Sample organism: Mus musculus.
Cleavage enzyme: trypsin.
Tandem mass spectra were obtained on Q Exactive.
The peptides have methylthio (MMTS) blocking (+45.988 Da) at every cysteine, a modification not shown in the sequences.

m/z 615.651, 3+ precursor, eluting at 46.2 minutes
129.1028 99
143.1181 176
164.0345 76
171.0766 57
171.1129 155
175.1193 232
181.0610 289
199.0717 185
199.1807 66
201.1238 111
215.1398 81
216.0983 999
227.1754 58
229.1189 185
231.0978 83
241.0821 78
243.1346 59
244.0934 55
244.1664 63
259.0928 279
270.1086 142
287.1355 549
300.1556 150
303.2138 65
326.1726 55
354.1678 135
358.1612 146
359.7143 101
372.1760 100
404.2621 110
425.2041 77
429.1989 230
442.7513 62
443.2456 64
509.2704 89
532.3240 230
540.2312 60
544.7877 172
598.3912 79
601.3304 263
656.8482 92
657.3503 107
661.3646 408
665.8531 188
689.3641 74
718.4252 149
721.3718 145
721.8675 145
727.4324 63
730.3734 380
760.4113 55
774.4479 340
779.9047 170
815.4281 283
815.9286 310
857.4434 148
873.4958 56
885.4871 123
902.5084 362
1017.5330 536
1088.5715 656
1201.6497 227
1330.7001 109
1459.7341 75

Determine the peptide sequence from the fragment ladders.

The precursor appears at m/z 615.651 with charge 3+; its neutral mass is 1843.931 Da.

y-ion series, C-terminus onward, starting at 19.018 (water plus a proton):
y1 175.1193: +156.1015 = R
y2 303.2138: +128.0945 = K
y3 404.2621: +101.0483 = T
y4 532.3240: +128.0619 = Q
y5 661.3646: +129.0406 = E
y6 774.4479: +113.0833 = L/I
y7 902.5084: +128.0605 = Q
y8 1017.5330: +115.0246 = D
y9 1088.5715: +71.0385 = A
y10 1201.6497: +113.0782 = L/I
y11 1330.7001: +129.0504 = E
y12 1459.7341: +129.0340 = E
Between the last y ion and the whole peptide (MH+): 385.20 = a gap, not read here

b series read N-terminus first; origin at a proton (1.007):
b2 216.0983: +215.0910 = maybe N + T, or Q + S; order not shown
b3 287.1355: +71.0372 = A

b 287.1355 plus y 1459.7341 differs from the neutral mass plus two protons by 99.08 = V

These steps get as far as <gap 215.0910>AVEELADQLEQTKR, leaving the gaps open. Read L as L or I.

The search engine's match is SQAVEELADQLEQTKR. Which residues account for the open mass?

215.0910 = SQ (calculated 215.091)
Its calculated mass is 1843.928 Da, and the precursor gives 1843.931.

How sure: 99%
Marked peaks: y1 175.1193, y2 303.2138, y3 404.2621, y4 532.3240, y5 661.3646, y6 774.4479, y7 902.5084, y8 1017.5330, y8²⁺ 509.2704, y9 1088.5715, y9²⁺ 544.7877, y10 1201.6497, y10²⁺ 601.3304, y11 1330.7001, y11²⁺ 665.8531, y12 1459.7341, y12²⁺ 730.3734, y13²⁺ 779.9047, y14²⁺ 815.4281, b2 216.0983, b3 287.1355, y7-NH3 885.4871, y7-H2O²⁺ 442.7513, y7-NH3²⁺ 443.2456, y11-H2O²⁺ 656.8482, y12-H2O²⁺ 721.3718, y12-NH3²⁺ 721.8675, b2-NH3 199.0717, b3-NH3 270.1086, internal AV-CO 143.1181, internal AV 171.1129, internal VE-CO 201.1238, internal EL-CO 215.1398, internal VE 229.1189, internal EE-CO 231.0978, internal EE-H2O 241.0821, internal EL 243.1346, internal DQ 244.0934, internal EE 259.0928, internal AVE 300.1556, internal EEL-H2O 354.1678, internal VEE 358.1612, internal EEL 372.1760, internal AVEE 429.1989, y11-H2O²⁺ 13C 657.3503, y14²⁺ 13C 815.9286